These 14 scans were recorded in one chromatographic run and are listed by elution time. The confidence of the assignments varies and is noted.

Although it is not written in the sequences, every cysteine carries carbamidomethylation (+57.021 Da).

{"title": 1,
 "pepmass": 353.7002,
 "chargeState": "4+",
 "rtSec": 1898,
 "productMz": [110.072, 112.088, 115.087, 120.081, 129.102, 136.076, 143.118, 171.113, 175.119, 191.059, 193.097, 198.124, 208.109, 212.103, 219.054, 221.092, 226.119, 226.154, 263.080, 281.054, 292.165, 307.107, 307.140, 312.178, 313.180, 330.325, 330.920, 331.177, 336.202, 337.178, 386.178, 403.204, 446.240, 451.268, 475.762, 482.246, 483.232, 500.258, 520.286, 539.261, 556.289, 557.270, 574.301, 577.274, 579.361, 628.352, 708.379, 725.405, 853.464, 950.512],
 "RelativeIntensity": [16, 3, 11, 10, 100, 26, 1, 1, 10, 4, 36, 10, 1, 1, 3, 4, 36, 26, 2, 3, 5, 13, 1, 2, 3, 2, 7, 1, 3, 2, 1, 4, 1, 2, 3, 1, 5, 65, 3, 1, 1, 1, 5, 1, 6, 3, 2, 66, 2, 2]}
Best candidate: IGYKPQPKPNNR [near certain]
Peak identities:
- y6, 725.405
- y4, 500.258
- immonium Y, 136.076
- y1, 175.119
- y4-NH3, 483.232
- y3, 403.204
- y8++, 475.762
- y5, 628.352
- immonium R-NH3, 112.088
- internal-KPQP, 451.268
- y6-NH3, 708.379
- y7, 853.464
- y8, 950.512
- b2, 171.113
- internal-GYKP, 446.240
- a2, 143.118
- y4-H2O, 482.246
- y3-NH3, 386.178

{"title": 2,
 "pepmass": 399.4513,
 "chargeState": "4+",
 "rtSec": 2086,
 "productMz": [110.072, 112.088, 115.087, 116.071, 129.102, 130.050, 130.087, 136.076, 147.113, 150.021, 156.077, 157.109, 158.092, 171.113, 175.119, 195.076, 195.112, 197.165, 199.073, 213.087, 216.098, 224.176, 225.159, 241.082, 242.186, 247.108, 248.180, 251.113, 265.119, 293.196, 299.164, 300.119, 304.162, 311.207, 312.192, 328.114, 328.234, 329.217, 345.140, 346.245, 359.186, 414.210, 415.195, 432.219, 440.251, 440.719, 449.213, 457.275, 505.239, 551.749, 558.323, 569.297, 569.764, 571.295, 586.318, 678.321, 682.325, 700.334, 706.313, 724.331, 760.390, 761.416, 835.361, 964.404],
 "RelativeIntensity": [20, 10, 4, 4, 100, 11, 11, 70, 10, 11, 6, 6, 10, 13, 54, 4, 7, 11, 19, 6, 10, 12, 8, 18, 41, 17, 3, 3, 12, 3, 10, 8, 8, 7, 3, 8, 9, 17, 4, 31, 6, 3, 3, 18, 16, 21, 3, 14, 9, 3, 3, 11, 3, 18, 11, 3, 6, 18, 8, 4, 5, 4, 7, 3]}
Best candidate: KLSQEEYERQER [near certain]
Peak identities:
- immonium Y, 136.076
- y1, 175.119
- b2, 242.186
- y6++, 440.719
- y3, 432.219
- y5-NH3, 700.334
- y4-NH3, 571.295
- b3, 329.217
- b4-NH3, 440.251
- b4, 457.275
- b2-H2O, 224.176
- b5-NH3, 569.297
- b5, 586.318
- y1-NH3, 158.092
- internal-SQ, 216.098
- immonium R-NH3, 112.088
- y7++, 505.239
- b2-NH3, 225.159
- y2, 304.162
- b3-H2O, 311.207
- y5++, 359.186
- y1-H2O, 157.109
- internal-SQE, 345.140
- a5, 558.323
- y8++, 569.764
- y3-H2O, 414.210
- b3-NH3, 312.192
- internal-YER, 449.213
- y3-NH3, 415.195

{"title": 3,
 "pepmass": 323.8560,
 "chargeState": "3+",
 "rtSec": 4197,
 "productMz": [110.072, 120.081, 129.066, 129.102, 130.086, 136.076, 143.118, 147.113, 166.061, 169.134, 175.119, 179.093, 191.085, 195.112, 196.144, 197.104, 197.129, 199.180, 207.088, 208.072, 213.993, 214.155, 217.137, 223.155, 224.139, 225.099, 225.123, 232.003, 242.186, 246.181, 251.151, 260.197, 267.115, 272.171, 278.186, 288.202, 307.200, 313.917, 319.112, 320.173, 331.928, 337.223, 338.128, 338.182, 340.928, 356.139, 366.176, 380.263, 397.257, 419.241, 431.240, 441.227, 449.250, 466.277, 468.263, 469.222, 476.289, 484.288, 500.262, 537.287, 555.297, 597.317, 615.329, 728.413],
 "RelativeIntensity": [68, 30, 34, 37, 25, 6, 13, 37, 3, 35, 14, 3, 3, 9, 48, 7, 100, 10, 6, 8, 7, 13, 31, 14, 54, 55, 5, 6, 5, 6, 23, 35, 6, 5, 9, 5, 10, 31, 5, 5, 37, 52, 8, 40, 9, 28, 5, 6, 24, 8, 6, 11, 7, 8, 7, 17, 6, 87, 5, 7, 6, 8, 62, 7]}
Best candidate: QIIMSHLK [near certain]
Peak identities:
- y4, 484.288
- immonium H, 110.072
- y5, 615.329
- b2-H2O, 224.139
- b3-H2O, 337.223
- internal-SHL, 338.182
- y1-H2O, 129.102
- y1, 147.113
- y2, 260.197
- internal-MSH, 356.139
- y1-NH3, 130.086
- y3, 397.257
- internal-IMSH, 469.222
- a2, 214.155
- internal-MSH-H2O, 338.128
- y4-H2O, 466.277
- y5-H2O, 597.317
- b4-H2O, 468.263
- y6, 728.413
- b5-H2O, 555.297
- b2-NH3, 225.123
- y2-H2O, 242.186
- internal-SHL-H2O, 320.173

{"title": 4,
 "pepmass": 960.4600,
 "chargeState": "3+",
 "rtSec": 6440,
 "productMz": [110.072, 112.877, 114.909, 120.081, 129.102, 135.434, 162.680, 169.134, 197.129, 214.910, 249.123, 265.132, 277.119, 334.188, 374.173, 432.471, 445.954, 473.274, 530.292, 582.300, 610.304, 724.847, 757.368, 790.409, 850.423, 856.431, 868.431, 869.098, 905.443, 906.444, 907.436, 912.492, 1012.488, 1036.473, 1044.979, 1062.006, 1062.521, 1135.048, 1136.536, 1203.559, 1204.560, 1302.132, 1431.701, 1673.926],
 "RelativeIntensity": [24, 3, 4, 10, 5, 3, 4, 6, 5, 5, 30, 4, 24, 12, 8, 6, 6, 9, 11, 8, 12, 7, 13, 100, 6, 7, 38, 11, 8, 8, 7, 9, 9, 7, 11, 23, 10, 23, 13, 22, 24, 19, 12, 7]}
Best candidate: FEPVHFVASSSKDERQEDPYGPQTK at M+1 [very likely]
Peak identities:
- y7, 790.409
- a2, 249.123
- b2, 277.119
- immonium H, 110.072
- y20++, 1135.048
- b21++, 1203.559
- b6, 757.368
- internal-PVH, 334.188
- b5, 610.304
- b13, 1431.701
- y5, 530.292
- b18++, 1044.979
- immonium F, 120.081
- y4, 473.274
- y8 isotope, 906.444
- y8, 905.443
- b3, 374.173
- b18-NH3++, 1036.473
- b7, 856.431
- b15-NH3++, 850.423
- internal-PV-CO, 169.134
- internal-PV, 197.129
- y1-H2O, 129.102

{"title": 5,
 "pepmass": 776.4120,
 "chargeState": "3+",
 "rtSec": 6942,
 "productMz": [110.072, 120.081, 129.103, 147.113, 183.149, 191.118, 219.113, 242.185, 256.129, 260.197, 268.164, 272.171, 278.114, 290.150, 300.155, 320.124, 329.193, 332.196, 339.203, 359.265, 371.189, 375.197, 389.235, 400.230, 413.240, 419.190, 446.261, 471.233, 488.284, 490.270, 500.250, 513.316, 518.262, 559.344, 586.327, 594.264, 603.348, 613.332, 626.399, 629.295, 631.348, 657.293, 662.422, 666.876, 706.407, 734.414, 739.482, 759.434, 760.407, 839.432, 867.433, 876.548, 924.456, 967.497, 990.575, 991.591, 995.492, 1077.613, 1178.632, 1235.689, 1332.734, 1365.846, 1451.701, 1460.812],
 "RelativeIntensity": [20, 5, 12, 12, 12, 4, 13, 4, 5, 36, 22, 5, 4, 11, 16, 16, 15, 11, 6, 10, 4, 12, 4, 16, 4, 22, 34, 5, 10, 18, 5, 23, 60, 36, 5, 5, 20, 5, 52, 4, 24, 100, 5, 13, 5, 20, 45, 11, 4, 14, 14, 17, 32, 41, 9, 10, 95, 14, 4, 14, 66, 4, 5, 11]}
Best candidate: REANGEPIGAPGTSNHLLLAGPR [near certain]
Peak identities:
- b6, 657.293
- b10, 995.492
- y13, 1332.734
- y6, 626.399
- y7, 739.482
- a10, 967.497
- b9, 924.456
- y5, 513.316
- internal-PIG, 268.164
- immonium H, 110.072
- y8, 876.548
- y4, 400.230
- y3, 329.193
- b8, 867.433
- y12, 1235.689
- a8, 839.432
- y10, 1077.613
- y13++, 666.876
- y15, 1460.812
- y9, 990.575
- internal-PIGA, 339.203
- b15, 1451.701
- y2, 272.171
- b4, 471.233
- internal-PGTSNH, 594.264
- internal-PGT, 256.129

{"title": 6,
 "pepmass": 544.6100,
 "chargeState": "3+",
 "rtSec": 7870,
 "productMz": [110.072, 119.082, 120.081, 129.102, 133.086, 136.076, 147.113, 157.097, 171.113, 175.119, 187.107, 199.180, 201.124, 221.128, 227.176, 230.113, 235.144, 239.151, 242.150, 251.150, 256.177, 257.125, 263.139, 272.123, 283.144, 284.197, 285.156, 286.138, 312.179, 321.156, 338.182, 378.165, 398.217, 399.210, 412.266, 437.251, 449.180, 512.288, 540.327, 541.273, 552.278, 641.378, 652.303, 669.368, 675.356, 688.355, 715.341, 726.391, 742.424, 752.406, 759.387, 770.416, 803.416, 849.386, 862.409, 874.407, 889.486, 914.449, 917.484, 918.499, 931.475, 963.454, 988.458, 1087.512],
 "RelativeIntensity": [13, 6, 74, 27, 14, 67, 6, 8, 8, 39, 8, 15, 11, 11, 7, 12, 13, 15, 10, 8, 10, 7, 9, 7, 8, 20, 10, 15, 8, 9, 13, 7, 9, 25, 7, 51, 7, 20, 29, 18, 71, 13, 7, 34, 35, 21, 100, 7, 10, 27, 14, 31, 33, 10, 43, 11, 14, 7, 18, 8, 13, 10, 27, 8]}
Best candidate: VRVGQETFYDVYR [near certain]
Peak identities:
- y5, 715.341
- b2-NH3++, 120.081
- y4, 552.278
- immonium Y, 136.076
- y3, 437.251
- y6, 862.409
- y1, 175.119
- b6, 669.368
- b7, 770.416
- b5, 540.327
- internal-VG-CO, 129.102
- b7-H2O, 752.406
- b8, 917.484
- b2-NH3, 239.151
- a8, 889.486
- internal-VY-CO, 235.144
- y2, 338.182
- a7, 742.424
- b2, 256.177
- y7, 963.454
- internal-VGQ, 285.156
- y2-NH3, 321.156
- internal-VY, 263.139
- internal-VG, 157.097
- internal-ETF, 378.165
- b4, 412.266

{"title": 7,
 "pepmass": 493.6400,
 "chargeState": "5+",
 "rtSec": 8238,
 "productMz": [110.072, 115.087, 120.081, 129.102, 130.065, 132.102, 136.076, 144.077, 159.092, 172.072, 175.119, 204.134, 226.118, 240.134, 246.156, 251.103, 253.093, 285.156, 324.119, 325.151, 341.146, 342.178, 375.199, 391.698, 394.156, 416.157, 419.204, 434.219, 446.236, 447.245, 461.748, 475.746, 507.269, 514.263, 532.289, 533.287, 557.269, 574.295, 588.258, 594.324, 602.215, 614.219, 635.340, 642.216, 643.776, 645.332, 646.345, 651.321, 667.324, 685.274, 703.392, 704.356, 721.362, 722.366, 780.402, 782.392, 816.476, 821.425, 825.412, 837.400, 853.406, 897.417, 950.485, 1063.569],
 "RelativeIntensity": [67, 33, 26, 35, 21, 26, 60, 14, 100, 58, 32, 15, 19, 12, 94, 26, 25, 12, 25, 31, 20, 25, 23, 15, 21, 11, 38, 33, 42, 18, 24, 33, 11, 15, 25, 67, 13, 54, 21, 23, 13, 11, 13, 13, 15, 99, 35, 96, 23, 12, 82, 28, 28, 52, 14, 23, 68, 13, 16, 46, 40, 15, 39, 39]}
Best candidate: DEIRHWILPQ[Deamidated]DYDHAQAEAR [toss-up] / DEIRHWILPQDYDHAQAEAR at M+1 [toss-up]
Peak identities for the leading candidate:
- immonium W, 159.092
- y6, 645.332
- b5, 651.321
- y2, 246.156
- immonium H, 110.072
- immonium Y, 136.076
- y5, 574.295
- b6, 837.400
- y4, 446.236
- b8, 1063.569
- b7, 950.485
- b6++, 419.204
- b7++, 475.746
- y1, 175.119
- b8++, 532.289
- internal-DH, 253.093
- y3, 375.199
- y7, 782.392
- y10++, 588.258
- y7++, 391.698
- y11-H2O++, 643.776
- y8, 897.417
- b4, 514.263
- y5-NH3, 557.269
- internal-YDH, 416.157

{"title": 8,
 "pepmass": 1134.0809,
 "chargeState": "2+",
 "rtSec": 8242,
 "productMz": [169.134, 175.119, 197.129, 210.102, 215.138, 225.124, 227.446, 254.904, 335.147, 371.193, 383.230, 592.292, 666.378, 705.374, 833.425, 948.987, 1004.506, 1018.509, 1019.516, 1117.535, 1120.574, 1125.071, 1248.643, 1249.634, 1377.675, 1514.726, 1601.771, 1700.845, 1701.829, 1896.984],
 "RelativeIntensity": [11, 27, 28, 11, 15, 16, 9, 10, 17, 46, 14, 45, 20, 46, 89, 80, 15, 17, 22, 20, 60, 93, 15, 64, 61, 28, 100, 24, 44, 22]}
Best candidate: ELQPVVSHQETSVGALGSLCR [near certain]
Peak identities:
- y15, 1601.771
- precursor-H2O++, 1125.071
- y8, 833.425
- y18++, 948.987
- y12, 1249.634
- y13, 1377.675
- y11, 1120.574
- b3, 371.193
- y6, 705.374
- y5, 592.292
- y14, 1514.726
- internal-PV, 197.129
- y1, 175.119
- y16, 1700.845
- y10, 1019.516
- y18, 1896.984
- b6, 666.378
- y2, 335.147
- b2-H2O, 225.124
- b11, 1248.643
- a2, 215.138
- y19-NH3++, 1004.506
- internal-PVVS, 383.230
- internal-PV-CO, 169.134

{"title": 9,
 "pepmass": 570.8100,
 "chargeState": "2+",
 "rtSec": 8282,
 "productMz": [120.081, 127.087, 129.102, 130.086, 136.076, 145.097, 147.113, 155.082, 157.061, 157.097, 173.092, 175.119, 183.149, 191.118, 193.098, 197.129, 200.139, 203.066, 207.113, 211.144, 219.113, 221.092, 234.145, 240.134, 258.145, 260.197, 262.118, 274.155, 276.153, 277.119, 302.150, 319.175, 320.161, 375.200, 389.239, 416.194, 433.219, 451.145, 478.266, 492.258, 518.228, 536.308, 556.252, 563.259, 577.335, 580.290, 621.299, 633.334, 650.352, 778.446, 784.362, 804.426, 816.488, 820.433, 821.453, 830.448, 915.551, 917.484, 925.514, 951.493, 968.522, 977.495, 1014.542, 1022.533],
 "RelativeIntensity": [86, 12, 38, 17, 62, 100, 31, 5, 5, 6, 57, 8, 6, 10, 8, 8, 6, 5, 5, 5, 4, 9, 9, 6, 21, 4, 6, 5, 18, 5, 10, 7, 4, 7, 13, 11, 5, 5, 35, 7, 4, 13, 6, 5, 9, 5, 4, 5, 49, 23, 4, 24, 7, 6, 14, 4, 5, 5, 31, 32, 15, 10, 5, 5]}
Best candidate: TAFK[Carbamyl]NFIEK [very likely]
Peak identities:
- a2, 145.097
- immonium F, 120.081
- b2, 173.092
- y5, 650.352
- y1-H2O, 129.102
- y7-NH3, 951.493
- y1, 147.113
- y6-NH3, 804.426
- y2-H2O, 258.145
- y2, 276.153
- y1-NH3, 130.086
- y7, 968.522
- y6, 821.453
- y3, 389.239
- y4, 536.308
- internal-AF-CO, 191.118
- b3-H2O, 302.150
- internal-NFI, 375.200
- internal-FK[Carbamyl], 319.175
- internal-NF, 262.118
- y8-NH3, 1022.533
- internal-FK[Carbamyl]NF, 580.290
- internal-FK[Carbamyl]N, 433.219
- b2-H2O, 155.082
- internal-AF, 219.113
- b3, 320.161

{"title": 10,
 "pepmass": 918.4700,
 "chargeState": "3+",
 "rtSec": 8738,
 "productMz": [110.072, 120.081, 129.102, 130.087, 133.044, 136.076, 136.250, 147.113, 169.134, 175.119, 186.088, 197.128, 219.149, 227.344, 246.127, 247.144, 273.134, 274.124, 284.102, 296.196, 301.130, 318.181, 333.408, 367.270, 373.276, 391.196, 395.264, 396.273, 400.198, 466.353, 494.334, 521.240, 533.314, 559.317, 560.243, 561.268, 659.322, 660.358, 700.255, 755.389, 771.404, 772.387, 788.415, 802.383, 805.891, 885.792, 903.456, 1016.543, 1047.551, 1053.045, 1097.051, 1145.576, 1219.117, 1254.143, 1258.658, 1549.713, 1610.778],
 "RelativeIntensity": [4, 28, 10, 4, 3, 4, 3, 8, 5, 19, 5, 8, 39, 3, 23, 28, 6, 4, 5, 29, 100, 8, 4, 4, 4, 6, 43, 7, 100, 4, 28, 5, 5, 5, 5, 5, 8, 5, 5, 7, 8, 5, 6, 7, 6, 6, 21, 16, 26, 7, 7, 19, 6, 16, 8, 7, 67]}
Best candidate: VFANEVN[Deamidated]AHRDQIIELDQTGNQLK [toss-up] / VFANEVNAHRDQ[Deamidated]IIELDQTGNQLK [toss-up] / VFANEVNAHRDQIIELDQTGNQLK at M+1 [long shot]
Peak identities for the leading candidate:
- a2, 219.149
- immonium F, 120.081
- b2, 247.144
- y18++, 1047.551
- y8, 903.456
- y10, 1145.576
- y9, 1016.543
- y22++, 1254.143
- y1-H2O, 129.102
- y11, 1258.658
- b3, 318.181
- y7-NH3, 771.404
- y1, 147.113
- y19++, 1097.051
- y7, 788.415
- y6, 660.358
- y5, 559.317
- b5, 561.268
- y1-NH3, 130.087
- immonium H, 110.072

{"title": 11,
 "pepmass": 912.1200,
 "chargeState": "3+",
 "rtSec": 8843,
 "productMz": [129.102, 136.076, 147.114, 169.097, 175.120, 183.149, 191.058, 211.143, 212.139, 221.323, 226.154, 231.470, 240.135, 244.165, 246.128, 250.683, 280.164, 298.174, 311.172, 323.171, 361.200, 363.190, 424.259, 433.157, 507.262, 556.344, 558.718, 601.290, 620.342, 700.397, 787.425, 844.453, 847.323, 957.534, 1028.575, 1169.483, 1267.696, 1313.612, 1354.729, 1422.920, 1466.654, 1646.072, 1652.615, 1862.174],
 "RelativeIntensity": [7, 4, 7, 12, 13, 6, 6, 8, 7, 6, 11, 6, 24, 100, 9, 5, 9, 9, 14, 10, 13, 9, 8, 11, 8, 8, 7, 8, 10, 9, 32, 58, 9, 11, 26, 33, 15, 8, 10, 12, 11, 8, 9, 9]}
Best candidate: TENGTCPSPPQPLSPAAALGSGSAAAVPK at M+1 [very likely]
Peak identities:
- y2, 244.165
- y10, 844.453
- b11, 1169.483
- y9, 787.425
- y12, 1028.575
- internal-PAA, 240.135
- y15, 1267.696
- internal-PAAA, 311.172
- internal-PA, 169.097
- y11, 957.534
- b14, 1466.654
- y2-H2O, 226.154
- internal-PPQ, 323.171
- y16, 1354.729
- internal-PPQPLS, 620.342
- b8, 847.323
- internal-PLS, 298.174
- internal-PLS-H2O, 280.164
- y8, 700.397
- internal-PL, 211.143
- y6, 556.344
- y1, 147.114
- y1-H2O, 129.102
- internal-PL-CO, 183.149

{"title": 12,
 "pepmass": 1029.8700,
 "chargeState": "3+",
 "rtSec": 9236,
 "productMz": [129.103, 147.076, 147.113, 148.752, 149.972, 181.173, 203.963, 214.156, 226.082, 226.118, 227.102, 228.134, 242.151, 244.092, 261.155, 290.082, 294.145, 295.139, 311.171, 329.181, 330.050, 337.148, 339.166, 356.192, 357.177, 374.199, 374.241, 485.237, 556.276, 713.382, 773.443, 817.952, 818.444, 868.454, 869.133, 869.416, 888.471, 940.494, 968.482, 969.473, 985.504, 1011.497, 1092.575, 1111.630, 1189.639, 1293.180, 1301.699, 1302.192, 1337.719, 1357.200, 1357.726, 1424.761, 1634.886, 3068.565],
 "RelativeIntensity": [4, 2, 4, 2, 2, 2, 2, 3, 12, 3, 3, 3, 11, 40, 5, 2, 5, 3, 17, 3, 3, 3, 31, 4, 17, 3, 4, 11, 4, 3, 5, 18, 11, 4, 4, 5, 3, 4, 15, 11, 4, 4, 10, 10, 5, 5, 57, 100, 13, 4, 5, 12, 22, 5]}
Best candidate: ENLQPQSSGVQGQVPISPEPLQRPEMLK at M+1 [very likely]
Peak identities:
- y24++ isotope, 1302.192
- y24++, 1301.699
- b2, 244.092
- b3-H2O, 339.166
- y14, 1634.886
- y14++, 817.952
- b3, 357.177
- y11, 1337.719
- y12, 1424.761
- b2-H2O, 226.082
- internal-LQ, 242.151
- b4, 485.237
- y9, 1111.630
- y6, 773.443
- y24-NH3++, 1293.180
- y1-H2O, 129.103
- y25-NH3++, 1357.200
- internal-PQSSGV, 556.276
- y1, 147.113
- internal-NLQ, 356.192
- a3, 329.181
- internal-QP, 226.118
- internal-NL, 228.134
- internal-LQ-CO, 214.156
- internal-PE, 227.102

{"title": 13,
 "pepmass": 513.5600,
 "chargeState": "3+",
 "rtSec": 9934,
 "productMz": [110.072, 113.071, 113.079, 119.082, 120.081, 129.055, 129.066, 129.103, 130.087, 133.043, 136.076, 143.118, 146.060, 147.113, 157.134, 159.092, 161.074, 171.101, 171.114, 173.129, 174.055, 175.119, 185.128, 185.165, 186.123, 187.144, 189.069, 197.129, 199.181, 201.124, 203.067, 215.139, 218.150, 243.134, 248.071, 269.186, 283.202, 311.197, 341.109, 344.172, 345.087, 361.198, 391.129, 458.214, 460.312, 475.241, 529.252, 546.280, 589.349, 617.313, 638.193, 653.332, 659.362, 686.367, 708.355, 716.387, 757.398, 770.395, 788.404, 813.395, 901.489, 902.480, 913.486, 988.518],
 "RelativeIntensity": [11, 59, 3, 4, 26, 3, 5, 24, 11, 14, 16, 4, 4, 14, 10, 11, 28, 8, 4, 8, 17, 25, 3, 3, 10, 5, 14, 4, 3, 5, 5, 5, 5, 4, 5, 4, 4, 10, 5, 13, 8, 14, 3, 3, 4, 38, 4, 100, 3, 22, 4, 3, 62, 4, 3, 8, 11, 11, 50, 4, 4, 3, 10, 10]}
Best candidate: GMDSCSLEIANWR [very likely]
Peak identities:
- y4, 546.280
- y5, 659.362
- y6, 788.404
- y3, 475.241
- a2, 161.074
- y1, 175.119
- immonium C(cam), 133.043
- y2, 361.198
- b2, 189.069
- y2-NH3, 344.172
- y6-H2O, 770.395
- immonium W, 159.092
- internal-IA-CO, 157.134
- y8, 988.518
- internal-SL-CO, 173.129
- internal-LE-CO, 215.139
- internal-SL, 201.124
- internal-SC, 248.071
- internal-DS, 203.067
- b6, 638.193
- y7, 901.489
- y4-NH3, 529.252
- internal-LE, 243.134
- internal-IA, 185.128
- y3-NH3, 458.214
- b4, 391.129

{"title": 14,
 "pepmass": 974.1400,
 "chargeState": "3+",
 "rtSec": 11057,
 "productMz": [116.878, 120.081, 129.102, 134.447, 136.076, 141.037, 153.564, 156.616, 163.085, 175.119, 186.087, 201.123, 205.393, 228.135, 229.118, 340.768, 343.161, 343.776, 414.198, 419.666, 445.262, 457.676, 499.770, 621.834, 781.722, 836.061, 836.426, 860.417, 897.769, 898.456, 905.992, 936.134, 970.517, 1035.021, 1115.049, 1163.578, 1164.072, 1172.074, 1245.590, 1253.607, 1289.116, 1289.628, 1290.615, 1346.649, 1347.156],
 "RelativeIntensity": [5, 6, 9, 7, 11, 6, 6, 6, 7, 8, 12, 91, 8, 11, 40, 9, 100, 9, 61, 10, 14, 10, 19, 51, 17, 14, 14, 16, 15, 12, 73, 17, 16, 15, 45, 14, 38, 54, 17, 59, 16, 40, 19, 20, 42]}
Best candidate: DINAYNCEEPTEKLPFPIIDDRNR at M+1 [very likely]
Peak identities:
- b3, 343.161
- a2, 201.123
- y15++, 905.992
- b4, 414.198
- y20++, 1253.607
- y19++, 1172.074
- y10++, 621.834
- y18++, 1115.049
- b2, 229.118
- y21++ isotope, 1289.628
- y8++, 499.770
- y21++, 1289.116
- y16++, 970.517
- y22+++, 897.769
- y3, 445.262
- internal-NA, 186.087
- immonium Y, 136.076
- internal-IN, 228.135
- y1, 175.119
- immonium F, 120.081

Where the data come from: In terms of species, the sample is from Homo sapiens. Proteolysis was carried out with trypsin. Fragmentation = HCD.